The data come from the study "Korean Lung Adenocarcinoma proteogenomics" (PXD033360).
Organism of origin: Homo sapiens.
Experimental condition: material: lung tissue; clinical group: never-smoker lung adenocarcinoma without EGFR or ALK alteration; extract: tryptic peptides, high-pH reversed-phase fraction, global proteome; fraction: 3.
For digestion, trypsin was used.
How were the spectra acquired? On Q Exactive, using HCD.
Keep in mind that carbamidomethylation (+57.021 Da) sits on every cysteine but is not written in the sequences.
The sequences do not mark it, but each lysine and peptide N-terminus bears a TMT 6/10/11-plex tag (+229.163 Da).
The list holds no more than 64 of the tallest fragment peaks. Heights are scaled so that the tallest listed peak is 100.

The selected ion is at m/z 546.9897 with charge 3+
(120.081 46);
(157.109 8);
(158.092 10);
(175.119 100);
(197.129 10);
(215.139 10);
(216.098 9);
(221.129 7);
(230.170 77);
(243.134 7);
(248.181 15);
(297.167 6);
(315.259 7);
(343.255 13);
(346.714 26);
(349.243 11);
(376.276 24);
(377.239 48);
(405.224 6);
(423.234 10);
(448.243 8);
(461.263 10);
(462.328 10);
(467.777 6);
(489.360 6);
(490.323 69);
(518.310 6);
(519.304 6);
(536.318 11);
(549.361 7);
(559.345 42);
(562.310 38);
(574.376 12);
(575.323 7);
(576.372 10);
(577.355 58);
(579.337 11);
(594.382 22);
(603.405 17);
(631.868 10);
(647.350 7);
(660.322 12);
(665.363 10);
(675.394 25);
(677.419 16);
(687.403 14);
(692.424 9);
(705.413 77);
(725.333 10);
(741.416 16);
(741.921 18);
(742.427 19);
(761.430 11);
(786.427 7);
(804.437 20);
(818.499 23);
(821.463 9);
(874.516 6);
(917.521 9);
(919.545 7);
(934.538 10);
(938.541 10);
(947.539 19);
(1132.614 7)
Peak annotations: 175.119 [y1], 579.337 [y4], 692.424 [y5], 346.714 [y5(2+)], 821.463 [y6], 467.777 [y7(2+)], 575.323 [y9(2+)], 631.868 [y10(2+)], 377.239 [b1], 490.323 [b2], 577.355 [b3], 705.413 [b4], 818.499 [b5], 947.539 [b6], 157.109 [y1-H2O], 158.092 [y1-NH3], 461.263 [y3-NH3], 562.310 [y4-NH3], 675.394 [y5-NH3], 804.437 [y6-NH3], 917.521 [y7-NH3], 1132.614 [y9-NH3], 559.345 [b3-H2O], 687.403 [b4-H2O], 349.243 [a1], 462.328 [a2], 549.361 [a3], 677.419 [a4], 919.545 [a6], 197.129 [int(IT-H2O)], 215.139 [int(IT)], 216.098 [int(SQ)], 243.134 [int(LE)], 405.224 [int(TFR)], 518.310 [int(ITFR)], 120.081 [F immonium], 230.170 [cleaved tag]
Interpretation: FLSQLEITFRR - 99%
Mods: only the fixed ones
Formula: C73[13C]4H124N19[15N]O19
Calculated mass: 1637.9456 Da
Precursor error: +1.0 ppm
Share of listed intensity explained: 74%
Bond coverage: 8 of 10
Species: Homo sapiens
Stretches of unproven order: T8-R10